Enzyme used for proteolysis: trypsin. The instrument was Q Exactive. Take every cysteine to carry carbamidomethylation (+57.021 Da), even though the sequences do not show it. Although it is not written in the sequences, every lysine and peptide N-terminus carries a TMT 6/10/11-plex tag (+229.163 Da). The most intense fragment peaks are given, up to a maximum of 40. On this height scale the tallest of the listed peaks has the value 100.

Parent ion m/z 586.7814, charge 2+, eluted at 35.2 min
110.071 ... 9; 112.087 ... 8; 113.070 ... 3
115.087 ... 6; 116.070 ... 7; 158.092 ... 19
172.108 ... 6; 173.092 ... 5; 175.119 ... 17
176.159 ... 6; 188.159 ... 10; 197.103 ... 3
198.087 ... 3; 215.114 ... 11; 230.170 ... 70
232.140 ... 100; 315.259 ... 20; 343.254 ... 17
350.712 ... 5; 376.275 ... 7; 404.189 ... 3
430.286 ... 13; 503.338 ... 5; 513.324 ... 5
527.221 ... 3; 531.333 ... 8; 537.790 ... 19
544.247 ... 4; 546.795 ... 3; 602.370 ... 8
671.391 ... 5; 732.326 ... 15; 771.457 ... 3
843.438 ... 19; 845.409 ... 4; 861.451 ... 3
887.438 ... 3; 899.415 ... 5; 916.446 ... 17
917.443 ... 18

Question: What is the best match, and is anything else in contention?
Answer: ISTAS[Phospho]GDGR
Posterior probability: 99%

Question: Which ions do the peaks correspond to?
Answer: 175.119 y1, 232.140 y2, 404.189 y4, 343.254 b1, 430.286 b2, 531.333 b3, 602.370 b4, 158.092 y1-NH3, 215.114 y2-NH3, 544.247 y6-H3PO4, 732.326 y8-H3PO4, 513.324 b3-H2O, 671.391 b5-H3PO4, 843.438 b7-H3PO4, 315.259 a1, 503.338 a3, 537.790 precursor-H3PO4 2+, 173.092 internal TA, 112.087 imm(R-NH3), 230.170 whole tag

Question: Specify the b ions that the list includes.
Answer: b1, b2, b3 and b4.

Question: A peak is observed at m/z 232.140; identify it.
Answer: The peak at m/z 232.140 is y2: the last 2 residues (GR), charge 1+.

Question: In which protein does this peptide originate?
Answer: Guanine nucleotide-binding protein G(s) subunit alpha isoforms short (GNAS, P63092), residues 348 to 356.

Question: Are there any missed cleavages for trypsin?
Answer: No, none.